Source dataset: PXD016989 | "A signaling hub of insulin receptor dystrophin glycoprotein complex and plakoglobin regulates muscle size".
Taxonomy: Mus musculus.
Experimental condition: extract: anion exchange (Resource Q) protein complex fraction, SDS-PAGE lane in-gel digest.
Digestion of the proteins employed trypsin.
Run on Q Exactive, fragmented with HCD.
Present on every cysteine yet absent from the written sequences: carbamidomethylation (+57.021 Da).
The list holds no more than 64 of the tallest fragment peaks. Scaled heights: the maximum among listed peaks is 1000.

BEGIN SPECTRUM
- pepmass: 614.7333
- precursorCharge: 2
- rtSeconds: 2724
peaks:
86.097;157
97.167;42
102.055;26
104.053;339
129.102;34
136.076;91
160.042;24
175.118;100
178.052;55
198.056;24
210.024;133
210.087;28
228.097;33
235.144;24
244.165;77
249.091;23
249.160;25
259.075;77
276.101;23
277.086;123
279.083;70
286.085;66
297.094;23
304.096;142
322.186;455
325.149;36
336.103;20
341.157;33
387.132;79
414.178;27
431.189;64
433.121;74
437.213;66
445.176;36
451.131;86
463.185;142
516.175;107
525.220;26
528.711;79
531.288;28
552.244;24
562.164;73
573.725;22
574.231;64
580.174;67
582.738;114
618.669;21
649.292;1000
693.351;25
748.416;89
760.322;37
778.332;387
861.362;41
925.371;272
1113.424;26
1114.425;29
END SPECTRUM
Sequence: N(deam)GMM(ox)EPDDFR (confident, 99%)
Modified residues: deamidation on N1 and oxidation on M4; Precursor mass error: -1.3 ppm; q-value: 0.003; Protein: Alpha-actinin-3 (Actn3, O88990); Residues: 776-785; Observed mass: 1227.452 Da; Order not fixed by the main ion series: none
Annotation: {"102.055": "imm. E", "104.053": "imm. M", "175.118": "y_1", "249.091": "M(ox)E-CO internal", "259.075": "M(ox)E-H2O internal", "276.101": "a_3", "277.086": "M(ox)E internal", "279.083": "MM(ox) internal", "286.085": "b_3-H2O", "304.096": "b_3", "322.186": "y_2", "325.149": "y_5++", "336.103": "GMM(ox) internal", "387.132": "b_4-CH4SO", "431.189": "y_7-CH4SO++", "433.121": "b_4-H2O", "437.213": "y_3", "451.131": "b_4", "463.185": "y_7++", "516.175": "b_5-CH4SO", "528.711": "y_8++", "552.244": "y_4", "562.164": "b_5-H2O", "580.174": "b_5", "582.738": "precursor-CH4SO++", "649.292": "y_5", "760.322": "y_6-H2O", "778.332": "y_6", "925.371": "y_7", "1113.424": "y_9", "1114.425": "y_9 13C"}